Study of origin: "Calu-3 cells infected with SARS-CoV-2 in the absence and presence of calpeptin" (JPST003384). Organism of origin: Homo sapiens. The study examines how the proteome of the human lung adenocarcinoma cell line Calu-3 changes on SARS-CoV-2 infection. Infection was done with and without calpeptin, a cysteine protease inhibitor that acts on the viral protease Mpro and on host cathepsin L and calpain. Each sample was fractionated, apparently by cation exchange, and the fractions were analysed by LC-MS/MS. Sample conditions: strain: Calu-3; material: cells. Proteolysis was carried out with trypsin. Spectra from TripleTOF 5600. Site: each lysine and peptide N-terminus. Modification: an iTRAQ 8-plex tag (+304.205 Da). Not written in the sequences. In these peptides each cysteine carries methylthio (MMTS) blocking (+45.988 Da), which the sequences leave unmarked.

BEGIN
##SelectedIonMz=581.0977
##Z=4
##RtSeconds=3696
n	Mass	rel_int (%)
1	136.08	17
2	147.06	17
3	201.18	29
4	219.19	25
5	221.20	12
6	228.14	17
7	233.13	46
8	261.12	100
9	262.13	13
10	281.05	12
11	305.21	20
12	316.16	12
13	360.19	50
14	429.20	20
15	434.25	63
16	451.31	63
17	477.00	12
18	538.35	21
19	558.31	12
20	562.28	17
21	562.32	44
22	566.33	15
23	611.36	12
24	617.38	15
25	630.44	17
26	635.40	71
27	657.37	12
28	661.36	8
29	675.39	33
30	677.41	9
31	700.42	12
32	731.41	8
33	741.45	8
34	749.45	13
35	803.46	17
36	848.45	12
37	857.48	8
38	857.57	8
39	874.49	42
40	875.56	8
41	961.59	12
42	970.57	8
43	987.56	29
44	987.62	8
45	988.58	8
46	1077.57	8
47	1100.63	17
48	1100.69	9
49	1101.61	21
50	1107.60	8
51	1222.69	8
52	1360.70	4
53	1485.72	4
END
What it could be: {"EQLQALIPYVLNPSK": 0.99}
Precursor mass error: +0.0 ppm
Share of listed intensity explained: 43%
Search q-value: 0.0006
Species: Homo sapiens
Observed mass: 2320.362 Da
Fragment annotation: 451.31 -> y1; 538.35 -> y2; 635.40 -> y3; 749.45 -> y4; 961.59 -> y6; 611.36 -> y8(2+); 434.25 -> b1; 562.32 -> b2; 675.39 -> b3; 803.46 -> b4; 874.49 -> b5; 360.19 -> internal PYV; 136.08 -> immonium Y; 305.21 -> whole tag